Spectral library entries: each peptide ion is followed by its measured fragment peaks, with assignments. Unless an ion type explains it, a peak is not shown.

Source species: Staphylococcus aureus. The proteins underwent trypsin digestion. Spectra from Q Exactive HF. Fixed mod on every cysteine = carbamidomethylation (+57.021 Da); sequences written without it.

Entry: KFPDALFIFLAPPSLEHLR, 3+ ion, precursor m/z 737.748
948.5264 : 100 = y8+ | 851.4741 : 55 = y7+ | 474.7670 : 31 = y8++ | 932.5223 : 31 = b8+ | 1019.5610 : 27 = y9+
819.4398 : 27 = b7+ | 426.2392 : 20 = y7++ | 175.1191 : 19 = y1+ | 1079.5931 : 18 = b9+ | 754.4224 : 18 = y6+
544.2766 : 17 = internal PDALF | 233.1648 : 13 = internal LF-CO | 425.2619 : 12 = y3+ | 201.1235 : 12 = internal SL | 931.5014 : 11 = y8-NH3+
657.3602 : 11 = internal PDALFI | 345.2248 : 11 = a3+ | 672.3704 : 11 = b6+ | 261.1602 : 10 = internal LF | 397.2086 : 10 = internal PDAL
284.1243 : 9 = internal PDA | 667.3880 : 9 = y5+ | 791.4429 : 7 = a7+ | 1132.6469 : 7 = y10+ | 554.3067 : 6 = y4+
661.3309 : 6 = internal PPSLEH | 213.0875 : 6 = internal PD | 1279.7073 : 5 = y11+ | 288.2032 : 5 = y2+ | 834.4453 : 5 = y7-NH3+
251.1501 : 4 = internal HL | 169.0974 : 4 = internal AP | 185.0924 : 4 = internal PS | 488.2513 : 4 = b4+ | 332.1971 : 4 = internal ALF
445.2820 : 4 = internal ALFI | 195.1129 : 4 = internal PP
Confidence: 0.99

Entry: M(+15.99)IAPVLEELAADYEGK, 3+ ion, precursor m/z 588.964
136.0759 : 100 = immonium Y | 332.1640 : 53 = b3+ | 129.1026 : 42 = y1-H2O+ | 261.1266 : 38 = b2+ | 204.1344 : 34 = y2+
753.3406 : 34 = y7+ | 682.3041 : 32 = y6+ | 528.2844 : 31 = b5+ | 197.1292 : 30 = b2-CH4SO+ | 147.1128 : 29 = y1+
130.0866 : 21 = y1-NH3+ | 315.1663 : 19 = y3-H2O+ | 496.2409 : 19 = y4+ | 333.1758 : 19 = y3+ | 258.1083 : 18 = internal AAD
233.1320 : 16 = a2+ | 611.2674 : 16 = y5+ | 268.1661 : 14 = b3-CH4SO+ | 439.2570 : 13 = internal PVLE | 641.3680 : 12 = b6+
568.2947 : 12 = internal PVLEE | 186.1234 : 11 = y2-H2O+ | 350.1354 : 11 = internal ADY | 310.2132 : 10 = internal PVL
Confidence: 0.99

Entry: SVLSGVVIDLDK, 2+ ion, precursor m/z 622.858
159.1130 : 100 = a2+ | 187.1079 : 49 = b2+ | 86.0970 : 46 = immonium L/I | 490.2507 : 21 = y4+ | 244.1293 : 20 = y2-H2O+
603.3347 : 16 = y5+ | 375.2237 : 16 = y3+ | 945.5253 : 15 = y9+ | 262.1398 : 15 = y2+ | 702.4030 : 14 = y6+
343.1976 : 14 = internal SGVV | 201.1235 : 12 = internal LS | 328.1867 : 12 = internal VID | 129.1024 : 10 = y1-H2O+ | 858.4933 : 10 = y8+
147.1128 : 9 = y1+ | 173.1286 : 9 = internal LS-CO | 357.2132 : 8 = y3-H2O+ | 256.1655 : 7 = internal GVV | 240.1344 : 6 = internal LSG-H2O
229.1185 : 6 = internal ID | 213.1599 : 6 = internal VL | 185.1650 : 6 = internal VL-CO | 1058.6083 : 6 = y10+ | 300.1919 : 5 = b3+
130.0864 : 4 = y1-NH3+ | 258.1448 : 4 = internal LSG | 457.2297 : 4 = internal IDLD | 472.2399 : 3 = y4-H2O+ | 801.4700 : 3 = y7+
344.1457 : 3 = internal DLD | 183.1132 : 3 = internal LS-H2O | 684.3932 : 2 = y6-H2O+ | 585.3243 : 2 = y5-H2O+ | 282.1809 : 2 = b3-H2O+
157.0973 : 2 = internal GV | 369.2497 : 2 = internal GVVI | 342.2026 : 2 = internal IDL
Confidence: 0.99

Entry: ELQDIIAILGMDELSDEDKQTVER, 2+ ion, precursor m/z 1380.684
1752.7793 : 100 = y15+ isotope | 760.4313 : 53 = y6+ | 1751.7759 : 53 = y15+ | 468.2092 : 43 = b4-H2O+ | 486.2196 : 41 = b4+
783.4249 : 36 = b7+ | 1864.8606 : 34 = y16+ | 599.3036 : 32 = b5+ | 1004.5004 : 28 = y8+ | 1449.6899 : 25 = y12+ isotope
244.0929 : 24 = internal QD | 353.1820 : 23 = b3-H2O+ | 357.1770 : 23 = internal LQD | 1564.7164 : 22 = y13+ isotope | 1448.6875 : 21 = y12+
571.3087 : 19 = a5+ | 581.2927 : 19 = b5-H2O+ | 1695.7556 : 18 = y14+ isotope | 2048.9839 : 16 = y18+ | 1207.5629 : 15 = y10+ isotope
1206.5616 : 15 = y10+ | 1563.7123 : 15 = y13+ | 1320.6456 : 14 = y11+ isotope | 712.3882 : 14 = b6+ | 1319.6438 : 13 = y11+
1694.7513 : 11 = y14+ | 875.4593 : 11 = y7+ | 896.5089 : 11 = b8+ | 1977.9498 : 11 = y17+ | 413.2398 : 11 = internal DIIA
470.2611 : 9 = internal LQDI | 504.2781 : 9 = y4+ | 243.1340 : 9 = b2+ | 1734.7626 : 9 = y15-NH3+ | 371.1927 : 9 = b3+
694.3773 : 9 = b6-H2O+ | 342.2028 : 8 = internal DII | 1847.8495 : 8 = y16-NH3+ | 765.4134 : 8 = b7-H2O+ | 298.2126 : 8 = internal IIA
632.3365 : 7 = y5+ | 1119.5284 : 7 = y9+ | 225.1235 : 7 = b2-H2O+ | 215.1395 : 6 = a2+ | 242.1498 : 6 = internal LQ
229.1185 : 6 = internal DI
Confidence: 0.99

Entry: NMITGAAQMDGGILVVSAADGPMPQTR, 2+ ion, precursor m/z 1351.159
786.3937 : 100 = y7+ | 1130.5271 : 24 = y11+ | 1229.5940 : 23 = y12+ | 1441.7445 : 22 = y14+ | 501.2784 : 17 = y4+
1668.8772 : 15 = y17+ | 1328.6659 : 14 = y13+ | 246.0910 : 12 = b2+ | 1783.9015 : 10 = y18+ | 972.4595 : 10 = y9+
359.1752 : 8 = b3+ | 1914.9414 : 8 = y19+ | 901.4206 : 8 = y8+ | 218.0961 : 7 = a2+ | 1043.4956 : 6 = y10+
571.2537 : 5 = b6-NH3+ | 484.2533 : 5 = y4-NH3+ | 729.3705 : 5 = y6+ | 769.3686 : 4 = b8-H2O+ | 1554.8322 : 4 = y15+
588.2825 : 4 = b6+ | 2114.0388 : 4 = y21+ | 642.2913 : 4 = b7-NH3+ | 2042.9896 : 4 = y20+ | 1611.8461 : 3 = y16+
230.1138 : 3 = internal QT | 301.1508 : 3 = internal TGAA | 659.3184 : 3 = b7+ | 276.1665 : 3 = y2+ | 2243.0796 : 3 = y23+ isotope
200.1033 : 3 = internal AQ | 2025.9772 : 3 = y20-NH3+ | 499.2338 : 2 = b5-H2O+ | 215.1391 : 2 = internal IT | 884.3912 : 2 = y8-NH3+
442.2137 : 2 = b4-H2O+ | 226.1190 : 2 = internal PQ | 2343.1316 : 2 = y24+ | 2242.0854 : 2 = y23+ | 328.1620 : 2 = internal GAAQ
460.2228 : 2 = b4+ | 1147.4863 : 2 = b12+ | 375.1329 : 2 = internal QMD | 918.4182 : 1 = b9+ | 346.1792 : 1 = internal MIT
Confidence: 0.99

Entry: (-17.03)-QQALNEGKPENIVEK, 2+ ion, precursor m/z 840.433
311.1351 : 100 = b3+ | 828.4461 : 62 = y7+ | 240.0979 : 45 = b2+ | 129.1024 : 29 = y1-H2O+ | 258.1450 : 28 = y2-H2O+
667.3046 : 21 = b6+ | 454.2296 : 21 = internal PENI | 341.1457 : 20 = internal PEN | 276.1555 : 19 = y2+ | 424.2189 : 18 = b4+
147.1129 : 17 = y1+ | 375.2238 : 17 = y3+ | 1013.5624 : 16 = y9+ | 396.2242 : 16 = a4+ | 244.0929 : 14 = internal NE
130.0864 : 13 = y1-NH3+ | 553.2985 : 12 = internal PENIV | 283.1401 : 9 = a3+ | 1256.6488 : 9 = y11+ | 299.1715 : 9 = internal ALN
301.1141 : 8 = internal NEG | 228.1344 : 7 = internal LN | 602.3511 : 7 = y5+ | 1142.6052 : 7 = y10+ | 1192.5591 : 7 = b11+
186.1239 : 7 = internal GK | 538.2622 : 7 = b5+ | 682.3400 : 6 = internal PENIVE | 212.1030 : 5 = a2+ | 227.1026 : 5 = internal PE
226.0824 : 5 = internal NE-H2O | 157.1337 : 5 = internal AL-CO | 956.5419 : 5 = y8+ | 357.1771 : 5 = internal LNE | 707.2992 : 5 = b7-NH3+
185.1286 : 4 = internal AL | 488.3082 : 4 = y4+ | 1305.6450 : 4 = b12+ | 810.4355 : 4 = y7-H2O+ | 222.0875 : 3 = b2-H2O+
1239.6270 : 3 = y11-NH3+ | 201.1236 : 3 = internal VE-CO | 429.2084 : 3 = internal NEGK | 724.3257 : 3 = b7+ | 200.1396 : 3 = internal LN-CO
229.1185 : 3 = internal VE | 1124.5985 : 3 = y10-H2O+
Confidence: 0.99